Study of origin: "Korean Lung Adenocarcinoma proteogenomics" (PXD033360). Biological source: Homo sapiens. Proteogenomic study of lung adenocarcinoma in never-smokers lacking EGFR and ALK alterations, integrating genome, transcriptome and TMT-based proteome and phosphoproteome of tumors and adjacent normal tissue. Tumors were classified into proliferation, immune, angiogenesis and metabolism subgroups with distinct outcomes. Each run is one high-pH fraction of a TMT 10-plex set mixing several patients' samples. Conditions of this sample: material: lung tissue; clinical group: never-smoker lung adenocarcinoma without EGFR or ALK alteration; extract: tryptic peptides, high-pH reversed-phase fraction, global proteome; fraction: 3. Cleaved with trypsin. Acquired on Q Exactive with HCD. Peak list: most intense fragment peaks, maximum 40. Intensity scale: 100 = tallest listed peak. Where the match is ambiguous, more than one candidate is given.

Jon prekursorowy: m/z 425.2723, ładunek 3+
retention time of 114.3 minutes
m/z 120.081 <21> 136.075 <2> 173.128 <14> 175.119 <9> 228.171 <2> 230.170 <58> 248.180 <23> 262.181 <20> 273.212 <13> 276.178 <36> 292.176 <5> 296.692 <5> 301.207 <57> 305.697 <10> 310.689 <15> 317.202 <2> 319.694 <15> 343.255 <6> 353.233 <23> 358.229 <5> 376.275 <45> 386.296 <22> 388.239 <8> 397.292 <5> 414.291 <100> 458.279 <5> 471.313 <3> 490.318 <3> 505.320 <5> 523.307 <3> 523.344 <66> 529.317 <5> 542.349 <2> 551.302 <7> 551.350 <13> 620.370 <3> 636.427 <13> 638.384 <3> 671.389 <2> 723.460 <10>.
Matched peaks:
mz,ion
376.275,y1
523.344,y2
636.427,y3
723.460,y4
301.207,b1
414.291,b2
551.350,b3
276.178,b3^2
638.384,b4
319.694,b4^2
620.370,b4-18
310.689,b4-18^2
273.212,a1
386.296,a2
120.081,immonium F
230.170,whole tag
Possible peptides:
  (tmt)-AIHSIFK(tmt) 99%
Mods: a TMT 6/10/11-plex tag on the N-terminus and a TMT 6/10/11-plex tag on K7; Formula: C55[13C]8H102N12[15N]2O13; Calculated mass: 1272.7960 Da; Error: -0.7 ppm; Matched intensity: 74%; Backbone bonds with an ion: 6 of 6; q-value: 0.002; Organism: Homo sapiens; Stretches of unproven order: none